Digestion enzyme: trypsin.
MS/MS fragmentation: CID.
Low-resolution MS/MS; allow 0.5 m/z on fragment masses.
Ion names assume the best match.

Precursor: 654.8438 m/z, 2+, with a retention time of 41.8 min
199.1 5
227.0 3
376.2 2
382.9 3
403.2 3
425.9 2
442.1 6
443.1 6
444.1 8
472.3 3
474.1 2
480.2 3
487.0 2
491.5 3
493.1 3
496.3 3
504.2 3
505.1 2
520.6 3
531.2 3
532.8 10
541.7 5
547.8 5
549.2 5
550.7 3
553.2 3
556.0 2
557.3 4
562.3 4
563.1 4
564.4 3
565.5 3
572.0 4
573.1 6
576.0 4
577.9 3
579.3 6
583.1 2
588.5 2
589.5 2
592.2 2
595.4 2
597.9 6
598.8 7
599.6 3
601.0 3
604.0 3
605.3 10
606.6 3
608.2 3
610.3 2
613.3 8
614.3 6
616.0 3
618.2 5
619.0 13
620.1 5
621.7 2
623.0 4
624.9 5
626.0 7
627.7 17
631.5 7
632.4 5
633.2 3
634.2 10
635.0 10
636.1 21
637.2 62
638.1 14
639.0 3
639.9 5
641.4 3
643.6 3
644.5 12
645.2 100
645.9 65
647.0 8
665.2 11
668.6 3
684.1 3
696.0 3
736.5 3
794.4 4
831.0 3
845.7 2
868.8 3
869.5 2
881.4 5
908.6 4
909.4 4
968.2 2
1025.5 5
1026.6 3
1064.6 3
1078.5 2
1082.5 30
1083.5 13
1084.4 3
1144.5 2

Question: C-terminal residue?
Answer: K = lysine.

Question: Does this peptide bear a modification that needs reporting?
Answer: No.

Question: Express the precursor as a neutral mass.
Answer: By the relation M = (m/z − 1.00728) × 2, M is 1307.673 Da.

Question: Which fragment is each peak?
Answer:
480.2 → y4
532.8 → y12-H2O++
608.2 → y6
644.5 → b7
645.9 → parent-H2O++
665.2 → y7
794.4 → y8
881.4 → y9
1025.5 → y11
1026.6 → y11 isotope
1064.6 → y12-H2O
1082.5 → y12
1083.5 → y12 isotope
1144.5 → b13-H2O

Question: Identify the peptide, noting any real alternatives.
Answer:
1. LIGGSSEGGASVFK | 99%

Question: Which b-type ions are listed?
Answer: b7.